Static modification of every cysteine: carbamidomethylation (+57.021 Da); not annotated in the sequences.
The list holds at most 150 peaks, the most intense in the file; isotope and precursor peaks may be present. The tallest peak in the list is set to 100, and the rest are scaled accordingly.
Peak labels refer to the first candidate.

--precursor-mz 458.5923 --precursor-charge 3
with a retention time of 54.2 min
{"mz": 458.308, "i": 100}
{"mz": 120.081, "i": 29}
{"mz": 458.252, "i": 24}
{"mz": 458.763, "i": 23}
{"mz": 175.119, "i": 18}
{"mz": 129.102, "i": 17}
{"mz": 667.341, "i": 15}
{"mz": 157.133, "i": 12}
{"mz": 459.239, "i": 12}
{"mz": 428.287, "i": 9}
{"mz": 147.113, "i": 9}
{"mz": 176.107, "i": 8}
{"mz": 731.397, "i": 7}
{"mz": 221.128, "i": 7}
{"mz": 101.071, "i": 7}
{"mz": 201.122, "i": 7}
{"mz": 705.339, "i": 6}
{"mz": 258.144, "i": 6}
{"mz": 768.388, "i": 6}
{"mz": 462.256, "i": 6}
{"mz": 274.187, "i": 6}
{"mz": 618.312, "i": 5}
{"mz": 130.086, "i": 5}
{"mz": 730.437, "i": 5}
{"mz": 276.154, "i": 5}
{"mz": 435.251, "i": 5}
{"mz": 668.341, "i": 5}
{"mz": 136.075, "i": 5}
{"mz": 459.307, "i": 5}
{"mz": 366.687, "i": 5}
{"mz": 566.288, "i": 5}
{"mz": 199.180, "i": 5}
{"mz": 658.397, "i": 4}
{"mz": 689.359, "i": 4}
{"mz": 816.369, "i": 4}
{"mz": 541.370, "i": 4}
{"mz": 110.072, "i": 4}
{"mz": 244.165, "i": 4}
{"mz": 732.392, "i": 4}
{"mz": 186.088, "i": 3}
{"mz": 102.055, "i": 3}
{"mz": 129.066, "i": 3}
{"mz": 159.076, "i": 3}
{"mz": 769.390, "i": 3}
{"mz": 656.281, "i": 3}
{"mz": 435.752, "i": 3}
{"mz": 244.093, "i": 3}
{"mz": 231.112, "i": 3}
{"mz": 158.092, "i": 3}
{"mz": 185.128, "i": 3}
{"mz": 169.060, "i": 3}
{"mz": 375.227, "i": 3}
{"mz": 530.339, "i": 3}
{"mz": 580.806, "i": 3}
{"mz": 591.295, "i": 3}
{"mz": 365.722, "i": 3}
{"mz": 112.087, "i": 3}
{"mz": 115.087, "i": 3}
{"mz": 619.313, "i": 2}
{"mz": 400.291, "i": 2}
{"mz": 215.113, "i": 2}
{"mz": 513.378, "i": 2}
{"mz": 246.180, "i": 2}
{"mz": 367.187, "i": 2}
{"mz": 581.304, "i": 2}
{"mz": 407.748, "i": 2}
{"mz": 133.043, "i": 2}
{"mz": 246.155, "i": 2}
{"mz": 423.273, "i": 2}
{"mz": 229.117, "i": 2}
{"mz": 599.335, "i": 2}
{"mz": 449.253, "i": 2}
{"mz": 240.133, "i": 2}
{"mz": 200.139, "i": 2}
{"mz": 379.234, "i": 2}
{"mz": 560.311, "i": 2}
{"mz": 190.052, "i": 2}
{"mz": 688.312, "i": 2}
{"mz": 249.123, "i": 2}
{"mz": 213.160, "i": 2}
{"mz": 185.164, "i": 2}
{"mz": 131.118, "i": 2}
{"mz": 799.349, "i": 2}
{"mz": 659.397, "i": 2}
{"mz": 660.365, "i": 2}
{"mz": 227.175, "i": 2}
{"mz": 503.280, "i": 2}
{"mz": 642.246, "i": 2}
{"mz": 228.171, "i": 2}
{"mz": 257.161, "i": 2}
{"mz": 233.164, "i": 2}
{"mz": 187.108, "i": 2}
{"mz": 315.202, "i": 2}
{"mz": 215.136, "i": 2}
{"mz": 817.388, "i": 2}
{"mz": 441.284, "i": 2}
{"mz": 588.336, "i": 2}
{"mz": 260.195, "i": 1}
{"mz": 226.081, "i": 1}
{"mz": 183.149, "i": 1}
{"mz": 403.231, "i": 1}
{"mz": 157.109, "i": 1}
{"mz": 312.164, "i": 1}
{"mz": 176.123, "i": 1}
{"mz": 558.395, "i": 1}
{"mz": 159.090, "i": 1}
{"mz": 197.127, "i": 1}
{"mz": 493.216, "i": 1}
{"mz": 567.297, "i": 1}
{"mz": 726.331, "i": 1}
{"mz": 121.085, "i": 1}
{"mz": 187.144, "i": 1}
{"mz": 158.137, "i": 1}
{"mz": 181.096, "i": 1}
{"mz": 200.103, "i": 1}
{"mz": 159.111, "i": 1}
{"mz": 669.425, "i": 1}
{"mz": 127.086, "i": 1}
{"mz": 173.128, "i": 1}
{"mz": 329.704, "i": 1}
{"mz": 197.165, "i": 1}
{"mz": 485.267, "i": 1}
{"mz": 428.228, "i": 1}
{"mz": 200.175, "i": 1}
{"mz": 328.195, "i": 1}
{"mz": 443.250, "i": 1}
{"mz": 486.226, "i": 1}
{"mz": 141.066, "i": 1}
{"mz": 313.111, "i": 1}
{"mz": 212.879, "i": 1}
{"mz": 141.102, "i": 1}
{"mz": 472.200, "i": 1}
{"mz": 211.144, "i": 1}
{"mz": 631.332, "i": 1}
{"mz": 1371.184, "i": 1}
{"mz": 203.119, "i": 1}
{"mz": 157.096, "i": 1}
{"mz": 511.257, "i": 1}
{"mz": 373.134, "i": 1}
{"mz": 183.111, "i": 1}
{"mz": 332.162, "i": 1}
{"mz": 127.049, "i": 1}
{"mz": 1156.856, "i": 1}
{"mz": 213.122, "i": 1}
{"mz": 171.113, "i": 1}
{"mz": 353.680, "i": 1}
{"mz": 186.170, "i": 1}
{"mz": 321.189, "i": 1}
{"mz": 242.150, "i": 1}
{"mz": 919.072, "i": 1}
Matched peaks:
101.071	immonium Q
102.055	immonium E
129.102	y1-18
130.086	y1-17
147.113	y1
200.175	a2
211.144	b2-17
228.171	b2
258.144	y2-18
276.154	y2
315.202	b3
375.227	y3
400.291	a4
428.287	b4
462.256	y4
513.378	a5
541.370	b5
591.295	y5
669.425	b6
688.312	y6-17
705.339	y6
816.369	y7-17
Proposed peptides: {"KVSLLQNESVEK": "very high"}
Precursor mass error: -0.8 ppm | Intensity explained: 17% | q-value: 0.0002 | Protein: TNF receptor-associated factor 3 (Traf3, Q60803) | Measured neutral mass: 1372.755 Da | Residues the ladder does not order: K1-V2

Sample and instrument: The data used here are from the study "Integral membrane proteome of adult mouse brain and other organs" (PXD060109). The sample was prepared from Mus musculus. Sample conditions: genotype: wild type; material: forebrain; extract: integral membrane fraction (carbonate-extracted); time: adult. The proteins underwent trypsin digestion.